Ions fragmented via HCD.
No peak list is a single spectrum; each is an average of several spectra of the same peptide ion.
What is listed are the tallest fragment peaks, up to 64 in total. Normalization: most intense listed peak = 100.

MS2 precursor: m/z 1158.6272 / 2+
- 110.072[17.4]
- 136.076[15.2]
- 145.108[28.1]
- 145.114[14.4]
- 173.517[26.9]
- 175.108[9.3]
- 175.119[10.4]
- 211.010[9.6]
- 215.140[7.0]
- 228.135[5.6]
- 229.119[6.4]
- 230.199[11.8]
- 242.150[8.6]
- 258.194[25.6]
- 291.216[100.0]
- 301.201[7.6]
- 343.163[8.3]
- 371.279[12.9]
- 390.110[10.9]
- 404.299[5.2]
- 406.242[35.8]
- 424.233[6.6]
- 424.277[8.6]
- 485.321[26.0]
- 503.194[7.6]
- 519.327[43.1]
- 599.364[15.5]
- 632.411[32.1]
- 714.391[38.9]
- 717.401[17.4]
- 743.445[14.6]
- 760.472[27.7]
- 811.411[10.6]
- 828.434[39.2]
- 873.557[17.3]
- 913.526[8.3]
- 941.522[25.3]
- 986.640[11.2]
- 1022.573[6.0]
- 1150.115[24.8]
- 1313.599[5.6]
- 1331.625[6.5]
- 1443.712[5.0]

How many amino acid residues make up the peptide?
Length: 17 residues.

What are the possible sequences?
* (itraq4)-LLNNDNIC(cam)NDIIQIIDK(itraq4) (confident)

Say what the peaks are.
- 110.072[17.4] [unassigned]
- 136.076[15.2] [unassigned]
- 145.108[28.1] [intact tag]
- 145.114[14.4] [unassigned]
- 173.517[26.9] [unassigned]
- 175.108[9.3] [unassigned]
- 175.119[10.4] [unassigned]
- 211.010[9.6] [unassigned]
- 215.140[7.0] [unassigned]
- 228.135[5.6] [LN internal]
- 229.119[6.4] [DI internal]
- 230.199[11.8] [a1]
- 242.150[8.6] [IQ internal]
- 258.194[25.6] [b1]
- 291.216[100.0] [y1]
- 301.201[7.6] [unassigned]
- 343.163[8.3] [DNI internal]
- 371.279[12.9] [b2]
- 390.110[10.9] [C(cam)ND internal]
- 404.299[5.2] [unassigned]
- 406.242[35.8] [y2]
- 424.233[6.6] [unassigned]
- 424.277[8.6] [unassigned]
- 485.321[26.0] [b3]
- 503.194[7.6] [DNIC(cam) internal]
- 519.327[43.1] [y3]
- 599.364[15.5] [b4]
- 632.411[32.1] [y4]
- 714.391[38.9] [b5]
- 717.401[17.4] [unassigned]
- 743.445[14.6] [y5-NH3]
- 760.472[27.7] [y5]
- 811.411[10.6] [b6-NH3]
- 828.434[39.2] [b6]
- 873.557[17.3] [y6]
- 913.526[8.3] [a7]
- 941.522[25.3] [b7]
- 986.640[11.2] [y7]
- 1022.573[6.0] [unassigned]
- 1150.115[24.8] [precursor-NH3++]
- 1313.599[5.6] [b10-NH3]
- 1331.625[6.5] [unassigned]
- 1443.712[5.0] [b11]

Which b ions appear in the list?
b1, b2, b3, b4, b5, b6, b7 and b11.

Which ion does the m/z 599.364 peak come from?
For m/z 599.364, the assignment is b4: the first 4 residues (LLNN), charge 1+.